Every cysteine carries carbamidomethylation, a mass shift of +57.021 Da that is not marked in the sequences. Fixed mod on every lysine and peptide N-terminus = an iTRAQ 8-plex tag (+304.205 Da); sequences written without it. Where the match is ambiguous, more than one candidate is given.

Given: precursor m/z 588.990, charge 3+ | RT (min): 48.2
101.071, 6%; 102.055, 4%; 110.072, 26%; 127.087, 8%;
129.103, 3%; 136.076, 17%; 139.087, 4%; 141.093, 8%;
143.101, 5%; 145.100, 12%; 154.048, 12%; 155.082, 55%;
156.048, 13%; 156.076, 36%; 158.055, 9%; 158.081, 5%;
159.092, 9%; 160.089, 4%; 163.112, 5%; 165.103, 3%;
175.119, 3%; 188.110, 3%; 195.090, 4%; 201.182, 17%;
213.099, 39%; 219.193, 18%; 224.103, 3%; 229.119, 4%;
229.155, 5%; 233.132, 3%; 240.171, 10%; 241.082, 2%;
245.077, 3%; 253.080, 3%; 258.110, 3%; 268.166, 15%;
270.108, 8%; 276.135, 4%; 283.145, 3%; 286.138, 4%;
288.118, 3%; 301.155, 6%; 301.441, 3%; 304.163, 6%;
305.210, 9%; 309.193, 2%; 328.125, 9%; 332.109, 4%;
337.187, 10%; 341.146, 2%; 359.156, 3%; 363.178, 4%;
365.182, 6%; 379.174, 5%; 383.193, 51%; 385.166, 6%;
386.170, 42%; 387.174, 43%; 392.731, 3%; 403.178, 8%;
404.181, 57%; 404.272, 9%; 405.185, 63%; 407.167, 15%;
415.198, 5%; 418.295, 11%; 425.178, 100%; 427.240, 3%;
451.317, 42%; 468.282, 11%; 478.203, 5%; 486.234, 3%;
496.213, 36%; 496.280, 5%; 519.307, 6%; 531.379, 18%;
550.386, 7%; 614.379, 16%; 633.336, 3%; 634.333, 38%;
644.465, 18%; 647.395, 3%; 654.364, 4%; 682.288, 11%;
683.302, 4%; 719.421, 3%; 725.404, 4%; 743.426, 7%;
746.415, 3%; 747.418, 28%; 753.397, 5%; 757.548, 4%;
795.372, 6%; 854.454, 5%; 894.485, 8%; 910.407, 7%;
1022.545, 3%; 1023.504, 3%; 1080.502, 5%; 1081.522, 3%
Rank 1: VDDLFQEYK
Match probability: 90%
Mods: only the fixed ones; Intensity explained: 16%; Backbone bonds with an ion: 7 of 8; Precursor neutral mass: 1763.948 Da; Cleavage: one end was not made by the enzyme
Labelled peaks:
ion	m/z
y1	451.317
y2	614.379
y3	743.426
b2	519.307
b3	634.333
b4	747.418
b5	894.485
b6	1022.545
y4-NH3	854.454
y4-H2O++	427.240
a4	719.421
imm. Q	101.071
imm. E	102.055
imm. Y	136.076
whole tag	305.210

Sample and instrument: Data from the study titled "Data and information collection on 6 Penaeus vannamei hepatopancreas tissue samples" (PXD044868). The sample comes from Penaeus vannamei. The sample: material: hepatopancreas; treatment: white spot syndrome virus infection; time: 12 h post infection. Cleaved with trypsin. The mass spectrometer used for acquisition was Q Exactive HF.